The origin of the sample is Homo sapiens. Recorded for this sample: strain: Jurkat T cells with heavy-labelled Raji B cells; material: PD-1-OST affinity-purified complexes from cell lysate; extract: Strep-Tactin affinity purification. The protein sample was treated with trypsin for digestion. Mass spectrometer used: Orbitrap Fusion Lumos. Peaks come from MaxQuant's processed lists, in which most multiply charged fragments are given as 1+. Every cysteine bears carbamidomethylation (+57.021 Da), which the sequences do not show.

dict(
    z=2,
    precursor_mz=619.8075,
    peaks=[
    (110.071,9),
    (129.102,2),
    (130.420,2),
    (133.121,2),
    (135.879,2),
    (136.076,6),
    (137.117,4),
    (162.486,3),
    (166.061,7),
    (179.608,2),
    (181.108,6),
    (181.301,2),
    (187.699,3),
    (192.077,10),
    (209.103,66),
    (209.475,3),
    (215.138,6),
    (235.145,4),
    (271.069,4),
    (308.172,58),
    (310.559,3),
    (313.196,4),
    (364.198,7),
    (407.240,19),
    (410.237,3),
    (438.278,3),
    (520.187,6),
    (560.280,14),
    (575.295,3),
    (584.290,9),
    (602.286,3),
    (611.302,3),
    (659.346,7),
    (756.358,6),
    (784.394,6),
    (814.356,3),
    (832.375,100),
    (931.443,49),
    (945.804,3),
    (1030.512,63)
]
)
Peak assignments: y3 313.196, y5 575.295, y7 832.375, y8 931.443, y9 1030.512, y10²⁺ 584.290, b2 209.103, b3 308.172, b4 407.240, y1-H2O 137.117, a2 181.108, int PCFD 520.187, imm(H) 110.071
Assignment: AHVVPCFDASK(+8) (very strong, 99%)
Mods: a heavy SILAC label on K11; Molecular formula: C48[13C]6H83N13[15N]2O16S; Calculated monoisotopic mass: 1237.6005 Da; Error: -0.0 ppm; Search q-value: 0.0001; Source protein: Filamin-A (FLNA, P21333); Residues: 1152-1162; Species: Homo sapiens; Precursor neutral mass: 1237.600 Da